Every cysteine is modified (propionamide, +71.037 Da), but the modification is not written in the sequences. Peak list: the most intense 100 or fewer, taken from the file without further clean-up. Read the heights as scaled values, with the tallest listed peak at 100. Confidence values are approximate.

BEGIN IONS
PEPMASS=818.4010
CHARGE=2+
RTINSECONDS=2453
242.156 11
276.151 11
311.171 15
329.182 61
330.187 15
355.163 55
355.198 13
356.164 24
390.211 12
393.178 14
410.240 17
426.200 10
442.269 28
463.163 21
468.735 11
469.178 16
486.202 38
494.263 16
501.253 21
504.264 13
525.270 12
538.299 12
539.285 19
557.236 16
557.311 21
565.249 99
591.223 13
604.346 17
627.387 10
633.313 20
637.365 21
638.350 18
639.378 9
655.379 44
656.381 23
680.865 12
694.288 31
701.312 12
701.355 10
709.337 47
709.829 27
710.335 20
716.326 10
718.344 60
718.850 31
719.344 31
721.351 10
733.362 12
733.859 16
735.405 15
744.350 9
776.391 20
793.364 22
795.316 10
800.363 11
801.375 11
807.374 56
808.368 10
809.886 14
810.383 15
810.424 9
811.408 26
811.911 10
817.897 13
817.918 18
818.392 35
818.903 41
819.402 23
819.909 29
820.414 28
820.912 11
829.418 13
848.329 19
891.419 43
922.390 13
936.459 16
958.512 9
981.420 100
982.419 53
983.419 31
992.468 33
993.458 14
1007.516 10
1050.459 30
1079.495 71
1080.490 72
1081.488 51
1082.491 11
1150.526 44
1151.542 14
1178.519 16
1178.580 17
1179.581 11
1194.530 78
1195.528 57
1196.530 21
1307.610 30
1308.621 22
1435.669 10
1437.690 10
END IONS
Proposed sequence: TVQLNVCSSEEVEK
Estimated probability: 99%
Lower-ranked matches: none
Modifications: only the fixed ones
Monoisotopic mass: 1634.7822 Da
Precursor mass error: +3.2 ppm
Intensity explained: 48%
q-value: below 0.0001
Species: Homo sapiens
Precursor neutral mass: 1634.787 Da
Ion assignments: 276.151 (y2), 311.171 (b3-H2O), 329.182 (b3), 330.187 (b3 13C), 442.269 (b4), 501.253 (internal-LNVC), 504.264 (y4), 538.299 (b5-H2O), 539.285 (b5-NH3), 627.387 (a6), 633.313 (y5), 637.365 (b6-H2O), 638.350 (b6-NH3), 655.379 (b6), 656.381 (b6 13C), 709.337 (y12-H2O(2+)), 709.829 (y12-NH3(2+)), 710.335 (y12-NH3(2+) 13C), 718.344 (y12(2+)), 718.850 (y12(2+) 13C), 807.374 (y7), 809.886 (p-NH3(2+)), 810.383 (p-NH3(2+) 13C), 811.408 (b7-H2O), 829.418 (b7), 981.420 (y8), 982.419 (y8 13C), 983.419 (y8 13C2), 1080.490 (y9), 1081.488 (y9 13C), 1082.491 (y9 13C2), 1194.530 (y10), 1195.528 (y10 13C), 1196.530 (y10 13C2), 1307.610 (y11), 1308.621 (y11 13C), 1435.669 (y12)

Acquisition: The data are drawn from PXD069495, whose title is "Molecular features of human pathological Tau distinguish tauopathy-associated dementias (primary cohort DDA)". Species sampled: Homo sapiens. Sample details: material: cerebral cortex; clinical group: chronic traumatic encephalopathy; extract: sarkosyl-insoluble fraction. Cleaved with trypsin. The measurements were made on timsTOF Pro.